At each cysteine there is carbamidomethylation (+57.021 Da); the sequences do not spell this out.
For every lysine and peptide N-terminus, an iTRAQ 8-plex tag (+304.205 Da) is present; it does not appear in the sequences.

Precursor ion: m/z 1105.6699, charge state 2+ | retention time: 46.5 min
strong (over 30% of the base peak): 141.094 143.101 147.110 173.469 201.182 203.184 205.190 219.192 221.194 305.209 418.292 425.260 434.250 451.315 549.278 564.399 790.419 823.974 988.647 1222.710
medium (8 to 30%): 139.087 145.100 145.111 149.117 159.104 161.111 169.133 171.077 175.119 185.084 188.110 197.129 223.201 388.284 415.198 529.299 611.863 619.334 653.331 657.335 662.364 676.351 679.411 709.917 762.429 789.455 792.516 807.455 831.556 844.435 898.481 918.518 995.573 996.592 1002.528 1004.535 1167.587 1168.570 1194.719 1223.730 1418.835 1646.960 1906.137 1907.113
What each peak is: cleaved tag = 305.209 | b1 = 434.250 | y1 = 451.315 | b2 = 549.278 | y2 = 564.399 | b5(2+) = 611.863 | b3 = 662.364 | y3 = 679.411 | b7(2+) = 709.917 | a4 = 762.429 | b4 = 790.419 | y4 = 792.516 | b9(2+) = 823.974 | y9(2+) = 831.556 | y6 = 988.647 | a5 = 1194.719 | b5 = 1222.710 | b7 = 1418.835 | b9 = 1646.960
Leading candidate: EDLQKPVLDLK - confident, 99%
PTMs: only the fixed ones | Molecular formula: C79[13C]21H172N23[15N]3O28 | Mass error: -8.9 ppm | Share of listed intensity explained: 39% | Backbone bonds with an ion: 9 of 10 | Observed mass: 2209.325 Da | Residues whose order the peaks leave open: P6-V7

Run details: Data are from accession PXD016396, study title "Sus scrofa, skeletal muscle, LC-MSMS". The biological material was derived from Sus scrofa domesticus. Conditions of this sample: run type: fraction series; strain: Duroc x Landrace x Large White crossbred; material: longissimus dorsi skeletal muscle; multiplexed diets: control (1.31% lysine), lysine deficiency (0.83% lysine), lysine rescue, pooled reference; fraction: 12. Proteolytic enzyme: trypsin. The fragmentation method was HCD, and the measurements were made on Orbitrap Fusion.